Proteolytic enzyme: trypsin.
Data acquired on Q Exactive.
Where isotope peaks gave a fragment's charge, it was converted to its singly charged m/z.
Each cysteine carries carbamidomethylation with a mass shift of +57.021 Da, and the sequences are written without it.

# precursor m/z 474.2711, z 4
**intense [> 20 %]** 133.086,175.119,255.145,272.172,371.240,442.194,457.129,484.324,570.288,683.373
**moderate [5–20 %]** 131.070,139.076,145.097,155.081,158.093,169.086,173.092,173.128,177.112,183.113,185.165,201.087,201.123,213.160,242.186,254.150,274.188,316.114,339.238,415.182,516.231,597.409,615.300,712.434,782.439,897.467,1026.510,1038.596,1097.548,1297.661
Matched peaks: y1 (175.119), y2 (272.172), y3 (371.240), y4 (484.324), y5 (597.409), y6 (712.434), y10 (1038.596), b2 (201.123), b5 (516.231), b6 (615.300), b13 (1297.661), y1-17 (158.093), y2-17 (255.145), b2-18 (183.113), b3-18 (254.150), a2 (173.128), int TA-28 (145.097), int PG (155.081), int TA (173.092), int VL-28 (185.165), int AE (201.087), int VL (213.160), int LK (242.186), int AED (316.114), int LKP (339.238), int AEDV (415.182), int PGTAD (442.194)
Call: VTAEDVLKPGTADILVPR (confidence 0.99)
PTMs: none; Formula: C84H144N22O27; Theoretical neutral mass: 1893.0571 Da; Mass error: -1.0 ppm; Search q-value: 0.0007; Order taken from the database: V1-T2, A3-D5, L7-K8, P9-A12